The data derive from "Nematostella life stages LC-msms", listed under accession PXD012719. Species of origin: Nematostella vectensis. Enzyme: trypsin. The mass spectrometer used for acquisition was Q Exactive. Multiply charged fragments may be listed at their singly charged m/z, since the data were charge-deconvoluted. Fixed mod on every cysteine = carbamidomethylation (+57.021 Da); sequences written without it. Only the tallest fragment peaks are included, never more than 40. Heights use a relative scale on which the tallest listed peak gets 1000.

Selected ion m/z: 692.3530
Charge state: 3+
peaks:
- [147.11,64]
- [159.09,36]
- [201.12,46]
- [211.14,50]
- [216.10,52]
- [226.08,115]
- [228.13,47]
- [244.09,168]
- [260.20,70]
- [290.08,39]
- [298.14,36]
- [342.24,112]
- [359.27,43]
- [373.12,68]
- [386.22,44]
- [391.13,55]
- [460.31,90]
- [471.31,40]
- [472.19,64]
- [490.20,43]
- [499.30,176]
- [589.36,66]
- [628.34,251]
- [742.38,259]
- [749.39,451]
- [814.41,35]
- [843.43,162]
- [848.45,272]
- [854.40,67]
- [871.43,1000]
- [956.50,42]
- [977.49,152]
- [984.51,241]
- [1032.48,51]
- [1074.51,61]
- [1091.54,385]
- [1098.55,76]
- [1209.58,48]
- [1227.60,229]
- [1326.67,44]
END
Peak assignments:
* 147.11 = y1
* 201.12 = internal-TV
* 216.10 = internal-EN-CO
* 226.08 = internal-EN-H2O
* 228.13 = internal-LN
* 244.09 = internal-EN
* 260.20 = y2
* 290.08 = internal-CE
* 342.24 = y3-NH3
* 359.27 = y3
* 373.12 = internal-CET-H2O
* 386.22 = b3
* 391.13 = internal-CET
* 460.31 = y4
* 471.31 = a4
* 490.20 = internal-VCET
* 499.30 = b4
* 589.36 = y5
* 628.34 = b5
* 742.38 = b6
* 749.39 = y6
* 843.43 = a7
* 848.45 = y7
* 854.40 = b7-NH3
* 871.43 = b7
* 977.49 = y8
* 984.51 = b8
* 1074.51 = y9-NH3
* 1091.54 = y9
* 1098.55 = b9
* 1209.58 = b10-H2O
* 1227.60 = b10
* 1326.67 = b11
Sequences that fit:
#1 RQTIENELNEVCETVLK, very high, 99%
Mods: only the fixed ones | Theoretical neutral mass: 2074.0365 Da | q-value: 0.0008 | Protein match: 14-3-3 domain-containing protein (NEMVEDRAFT_v1g184113, A7S0E0) | Location: 84-100 | Protein's organism: Nematostella vectensis | Neutral mass: 2074.037 Da